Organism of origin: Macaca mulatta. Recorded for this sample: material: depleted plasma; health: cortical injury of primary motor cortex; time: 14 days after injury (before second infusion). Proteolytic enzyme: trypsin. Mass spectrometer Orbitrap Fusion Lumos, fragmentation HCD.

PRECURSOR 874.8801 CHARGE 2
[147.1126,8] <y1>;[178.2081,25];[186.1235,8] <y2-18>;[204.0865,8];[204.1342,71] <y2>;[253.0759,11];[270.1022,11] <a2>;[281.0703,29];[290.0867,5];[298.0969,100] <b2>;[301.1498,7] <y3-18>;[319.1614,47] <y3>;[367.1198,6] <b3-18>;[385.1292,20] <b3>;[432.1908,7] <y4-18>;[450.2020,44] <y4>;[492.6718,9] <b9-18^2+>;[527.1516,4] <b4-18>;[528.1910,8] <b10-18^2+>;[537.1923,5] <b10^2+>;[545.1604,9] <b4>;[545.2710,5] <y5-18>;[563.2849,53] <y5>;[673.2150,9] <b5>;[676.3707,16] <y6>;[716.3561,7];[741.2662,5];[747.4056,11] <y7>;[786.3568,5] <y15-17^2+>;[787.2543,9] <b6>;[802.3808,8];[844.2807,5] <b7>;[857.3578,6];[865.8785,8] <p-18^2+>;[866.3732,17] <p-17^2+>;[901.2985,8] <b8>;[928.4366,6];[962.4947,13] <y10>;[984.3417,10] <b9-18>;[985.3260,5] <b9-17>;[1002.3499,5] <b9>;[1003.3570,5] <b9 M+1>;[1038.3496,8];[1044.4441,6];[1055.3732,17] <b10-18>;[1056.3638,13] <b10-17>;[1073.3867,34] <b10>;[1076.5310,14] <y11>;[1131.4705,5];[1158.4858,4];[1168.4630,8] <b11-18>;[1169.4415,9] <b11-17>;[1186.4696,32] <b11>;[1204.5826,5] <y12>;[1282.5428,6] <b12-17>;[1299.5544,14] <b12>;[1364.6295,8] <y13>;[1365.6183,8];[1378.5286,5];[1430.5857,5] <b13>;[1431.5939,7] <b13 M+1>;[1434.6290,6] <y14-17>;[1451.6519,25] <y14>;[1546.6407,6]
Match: C(cam)HSC(cam)QNGGTAILMDGK, almost certain, 99%
Modified residues: carbamidomethylation on C1 and carbamidomethylation on C4
Chemical formula: C68H113N23O25S3
Calculated mass: 1747.7440 Da
Mass error: +0.9 ppm
Explained intensity: 83%
Neutral mass: 1747.746 Da